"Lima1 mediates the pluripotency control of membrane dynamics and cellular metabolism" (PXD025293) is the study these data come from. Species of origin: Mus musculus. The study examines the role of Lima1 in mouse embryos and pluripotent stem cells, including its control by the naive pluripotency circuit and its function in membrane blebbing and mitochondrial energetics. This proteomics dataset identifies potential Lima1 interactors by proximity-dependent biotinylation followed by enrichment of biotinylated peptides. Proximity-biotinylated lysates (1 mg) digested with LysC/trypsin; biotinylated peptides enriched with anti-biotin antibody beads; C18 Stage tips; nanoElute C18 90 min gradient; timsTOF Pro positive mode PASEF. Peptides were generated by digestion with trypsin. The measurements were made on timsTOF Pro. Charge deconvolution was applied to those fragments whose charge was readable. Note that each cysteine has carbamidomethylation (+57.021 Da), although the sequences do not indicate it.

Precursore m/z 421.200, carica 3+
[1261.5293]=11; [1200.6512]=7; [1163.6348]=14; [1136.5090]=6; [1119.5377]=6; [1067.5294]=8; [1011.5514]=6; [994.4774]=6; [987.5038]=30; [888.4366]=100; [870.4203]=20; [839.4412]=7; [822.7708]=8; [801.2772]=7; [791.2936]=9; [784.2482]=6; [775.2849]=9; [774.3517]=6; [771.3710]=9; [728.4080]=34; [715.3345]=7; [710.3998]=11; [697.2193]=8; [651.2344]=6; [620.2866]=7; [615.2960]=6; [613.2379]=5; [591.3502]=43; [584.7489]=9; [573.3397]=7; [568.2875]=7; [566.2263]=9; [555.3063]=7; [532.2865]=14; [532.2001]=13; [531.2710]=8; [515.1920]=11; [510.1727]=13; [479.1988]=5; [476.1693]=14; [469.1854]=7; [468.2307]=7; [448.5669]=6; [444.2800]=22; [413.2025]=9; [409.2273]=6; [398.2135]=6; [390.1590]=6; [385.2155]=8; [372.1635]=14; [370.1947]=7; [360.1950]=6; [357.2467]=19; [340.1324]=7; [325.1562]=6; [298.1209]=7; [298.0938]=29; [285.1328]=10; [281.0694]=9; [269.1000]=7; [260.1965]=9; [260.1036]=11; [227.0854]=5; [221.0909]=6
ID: NCVCHFSPLK
Confidence: high, 99%
Alternatives: none found
PTMs: only the fixed ones
Matched intensity: 49%
Bond coverage: 7 of 9
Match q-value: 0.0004
Protein match: Proliferation-associated protein 2G4 (Pa2g4, P50580)
Taxon: Mus musculus
Measured neutral mass: 1260.578 Da
Labelled peaks: 888.4366: y7 | 591.3502: y5 | 728.4080: y6 | 987.5038: y8 | 298.0938: internal-CH | 444.2800: y4 | 870.4203: y7-H2O | 357.2467: y3 | 372.1635: internal-HFS | 710.3998: y6-H2O | 260.1036: internal-CV | 285.1328: internal-HF | 260.1965: y2 | 801.2772: b6-NH3 | 573.3397: y5-H2O